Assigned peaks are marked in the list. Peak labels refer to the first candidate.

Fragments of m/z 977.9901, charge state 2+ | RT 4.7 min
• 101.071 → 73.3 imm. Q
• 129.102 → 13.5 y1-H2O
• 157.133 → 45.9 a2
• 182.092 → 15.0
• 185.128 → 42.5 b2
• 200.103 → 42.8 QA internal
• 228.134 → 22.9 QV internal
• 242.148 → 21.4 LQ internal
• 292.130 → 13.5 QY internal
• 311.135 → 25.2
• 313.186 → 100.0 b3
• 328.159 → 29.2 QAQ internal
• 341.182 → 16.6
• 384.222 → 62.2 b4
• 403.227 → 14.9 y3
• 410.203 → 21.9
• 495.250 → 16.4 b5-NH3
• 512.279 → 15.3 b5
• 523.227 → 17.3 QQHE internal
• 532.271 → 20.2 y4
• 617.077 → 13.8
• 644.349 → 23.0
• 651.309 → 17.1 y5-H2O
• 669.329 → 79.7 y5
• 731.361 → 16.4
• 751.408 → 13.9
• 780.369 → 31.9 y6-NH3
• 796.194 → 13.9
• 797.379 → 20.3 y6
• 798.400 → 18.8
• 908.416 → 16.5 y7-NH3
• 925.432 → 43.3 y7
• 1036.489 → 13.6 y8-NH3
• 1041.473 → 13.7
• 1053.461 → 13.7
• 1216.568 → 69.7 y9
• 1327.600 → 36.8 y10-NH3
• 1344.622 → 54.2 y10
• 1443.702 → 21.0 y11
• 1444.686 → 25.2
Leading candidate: ALQAQVQYQQQHEQQK (99%)
Formula: C83H131N27O28
Monoisotopic mass: 1953.9657 Da
Mass error: -0.0 ppm
Intensity explained: 81%
Bond coverage: 11 of 15
Observed mass: 1953.966 Da
Order not fixed by the main ion series: A1-L2, Y8-Q9, Q14-K16

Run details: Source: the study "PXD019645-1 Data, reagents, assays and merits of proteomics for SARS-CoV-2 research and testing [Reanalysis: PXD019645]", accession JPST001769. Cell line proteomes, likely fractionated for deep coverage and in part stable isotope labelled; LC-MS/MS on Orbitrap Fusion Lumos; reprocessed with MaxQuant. The digestion used trypsin. Spectrometer: Orbitrap Fusion Lumos.